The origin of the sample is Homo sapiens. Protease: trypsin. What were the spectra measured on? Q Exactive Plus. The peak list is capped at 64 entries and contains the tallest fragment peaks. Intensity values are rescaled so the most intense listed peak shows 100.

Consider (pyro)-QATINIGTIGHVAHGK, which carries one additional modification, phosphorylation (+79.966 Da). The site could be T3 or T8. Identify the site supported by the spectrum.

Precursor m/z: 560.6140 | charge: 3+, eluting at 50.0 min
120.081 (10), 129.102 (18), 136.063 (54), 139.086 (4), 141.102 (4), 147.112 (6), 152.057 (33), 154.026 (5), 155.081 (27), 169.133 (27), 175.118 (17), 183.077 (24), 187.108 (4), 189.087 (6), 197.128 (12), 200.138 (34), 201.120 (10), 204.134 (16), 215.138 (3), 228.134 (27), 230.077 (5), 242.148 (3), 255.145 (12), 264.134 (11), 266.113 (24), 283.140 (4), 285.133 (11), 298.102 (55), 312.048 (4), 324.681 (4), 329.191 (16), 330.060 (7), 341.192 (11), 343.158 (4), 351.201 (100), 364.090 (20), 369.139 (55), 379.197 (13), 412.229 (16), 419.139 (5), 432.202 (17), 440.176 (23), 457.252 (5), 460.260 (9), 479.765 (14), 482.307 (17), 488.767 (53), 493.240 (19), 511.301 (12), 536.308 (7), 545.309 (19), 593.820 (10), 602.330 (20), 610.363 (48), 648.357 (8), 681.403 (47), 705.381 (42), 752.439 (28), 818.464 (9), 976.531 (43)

Localization to T3 is in line with b3 at 364.090, y10++ at 488.767 and y10 at 976.531; localization to T8 is not. The site is T3, that is, (pyro)-QAT(ph)INIGTIGHVAHGK.

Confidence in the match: high
Annotation: 147.112 y1; 204.134 y2; 341.192 y3; 412.229 y4; 511.301 y5; 648.357 y6; 324.681 y6++; 705.381 y7; 818.464 y8; 460.260 y9++; 976.531 y10; 488.767 y10++; 545.309 y11++; 602.330 y12++; 183.077 b2; 364.090 b3; 129.102 y1-H2O; 187.108 y2-NH3; 479.765 y10-H2O++; 536.308 y11-H2O++; 593.820 y12-NH3++; 266.113 b3-H3PO4; 379.197 b4-H3PO4; 493.240 b5-H3PO4; 155.081 a2